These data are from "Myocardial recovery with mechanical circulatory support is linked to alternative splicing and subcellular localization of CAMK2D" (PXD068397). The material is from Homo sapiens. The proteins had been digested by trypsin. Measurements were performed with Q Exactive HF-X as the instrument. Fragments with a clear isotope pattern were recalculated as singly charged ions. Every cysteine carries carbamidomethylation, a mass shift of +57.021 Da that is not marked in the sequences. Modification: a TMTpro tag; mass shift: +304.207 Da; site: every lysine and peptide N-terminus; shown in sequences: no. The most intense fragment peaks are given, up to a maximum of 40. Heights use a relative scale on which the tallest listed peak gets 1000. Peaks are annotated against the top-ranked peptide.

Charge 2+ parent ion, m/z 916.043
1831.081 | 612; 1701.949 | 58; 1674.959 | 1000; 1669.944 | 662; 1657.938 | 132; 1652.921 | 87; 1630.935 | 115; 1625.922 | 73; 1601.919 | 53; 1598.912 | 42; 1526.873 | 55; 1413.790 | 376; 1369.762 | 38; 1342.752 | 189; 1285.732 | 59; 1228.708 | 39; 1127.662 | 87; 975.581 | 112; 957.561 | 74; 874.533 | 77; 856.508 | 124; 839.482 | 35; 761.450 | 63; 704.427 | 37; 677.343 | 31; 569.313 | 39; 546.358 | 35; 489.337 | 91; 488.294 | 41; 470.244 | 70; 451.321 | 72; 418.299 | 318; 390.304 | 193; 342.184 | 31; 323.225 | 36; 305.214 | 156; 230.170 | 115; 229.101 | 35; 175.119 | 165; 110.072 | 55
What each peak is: y1 = 175.119, y7 = 856.508, y8 = 957.561, y10 = 1127.662, y11 = 1228.708, y12 = 1285.732, y13 = 1342.752, y14 = 1413.790, b1 = 418.299, b2 = 489.337, b3 = 546.358, b5 = 704.427, b6 = 761.450, b7 = 874.533, b8 = 975.581, y7-NH3 = 839.482, b13-NH3 = 1526.873, a1 = 390.304, p = 1831.081, int(PML) = 342.184, int(PMLQ) = 470.244, int(PMLQV) = 569.313, intact tag = 305.214
Putative peptide: IAGGTGITPMLQVIR
Confidence in the match: 99%
Close rivals: nothing close
Modifications: only the fixed ones
Formula: C75[13C]7H144N20[15N]2O22S
Theoretical neutral mass: 1830.0722 Da
Intensity explained: 53%
Bond coverage: 9 of 14
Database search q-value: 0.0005
From protein: NADH-cytochrome b5 reductase 3 (CYB5R3, P00387)
Position in protein: 178-192
Protein's organism: Homo sapiens
Neutral mass: 1830.071 Da
Order not fixed by the main ion series: P9-I14